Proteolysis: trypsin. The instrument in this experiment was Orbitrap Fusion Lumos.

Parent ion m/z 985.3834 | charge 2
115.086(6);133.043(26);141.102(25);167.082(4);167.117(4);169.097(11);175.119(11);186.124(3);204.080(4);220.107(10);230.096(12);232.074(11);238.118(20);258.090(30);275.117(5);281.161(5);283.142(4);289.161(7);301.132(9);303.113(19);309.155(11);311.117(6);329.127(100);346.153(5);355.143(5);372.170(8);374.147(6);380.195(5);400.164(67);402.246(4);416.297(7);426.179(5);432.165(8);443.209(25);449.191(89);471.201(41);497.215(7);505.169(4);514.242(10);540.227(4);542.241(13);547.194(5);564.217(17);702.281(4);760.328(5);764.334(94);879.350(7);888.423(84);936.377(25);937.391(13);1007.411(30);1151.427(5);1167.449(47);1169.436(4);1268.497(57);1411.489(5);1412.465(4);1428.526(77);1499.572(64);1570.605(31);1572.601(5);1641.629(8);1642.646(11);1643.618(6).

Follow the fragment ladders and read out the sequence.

The precursor sits at m/z 985.3834 with charge 2+, so the neutral mass is 1968.752 Da.

y series, C-terminal residue first, counted from water plus a proton (19.018):
y1 175.119: +156.101 = R
y 289.161: +114.042 = perhaps N, or G + G
y 449.191: +160.030 = C(+57.02)
y 564.217: +115.026 = D
y 764.334: +200.117 = maybe L/I + S, or T + V; order not shown
y 936.377: +172.043 = maybe D + G; order not shown
y 1007.411: +71.034 = A
y 1167.449: +160.038 = C(+57.02)
y 1268.497: +101.048 = T
y 1428.526: +160.029 = C(+57.02)
y 1499.572: +71.046 = A
y 1570.605: +71.033 = A
y 1641.629: +71.024 = A
From the final y ion to the whole peptide (MH+): 328.13 = a gap that this step does not resolve

From the N-terminus, the b series, with one proton (1.007) as its origin:
b2 169.097: +168.090 = maybe A + P; order not shown
b3 329.127: +160.030 = C(+57.02)
b4 400.164: +71.037 = A
b5 471.201: +71.037 = A
b6 542.241: +71.040 = A

Result: {168.090}C[Carbamidomethyl]AAAC[Carbamidomethyl]TC[Carbamidomethyl]A{172.043}{200.117}DC[Carbamidomethyl]{114.042}R, incomplete where a mass is shown.

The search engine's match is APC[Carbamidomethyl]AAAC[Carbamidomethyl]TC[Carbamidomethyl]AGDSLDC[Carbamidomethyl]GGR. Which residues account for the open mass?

168.090 Da is AP, whose residues add up to 168.090.
172.043 Da is GD, whose residues add up to 172.048.
200.117 Da is SL, whose residues add up to 200.116.
114.042 Da is GG, whose residues add up to 114.043.
Total: 1968.755 Da calculated, 1968.752 Da from the precursor.

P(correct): 99%
Assignments: 329.127 = b3, 764.334 = y7, 449.191 = y4, 1428.526 = y13, 400.164 = b4, 1499.572 = y14, 1268.497 = y12, 1167.449 = y11, 471.201 = b5, 1570.605 = y15, 1007.411 = y10, 258.090 = int PC[Carbamidomethyl], 133.043 = immonium C(cam), 936.377 = y9, 141.102 = a2, 443.209 = a5, 303.113 = int C[Carbamidomethyl]AA, 564.217 = y5, 542.241 = b6, 230.096 = int PC[Carbamidomethyl]-28, 1642.646 = y16+i, 169.097 = b2, 175.119 = y1, 232.074 = int C[Carbamidomethyl]A, 514.242 = a6, 301.132 = a3, 372.170 = a4, 1641.629 = y16, 432.165 = y4-17, 289.161 = y3, 311.117 = b3-18, 374.147 = int C[Carbamidomethyl]AAA, 547.194 = y5-17, 1411.489 = y13-17, 204.080 = int C[Carbamidomethyl]A-28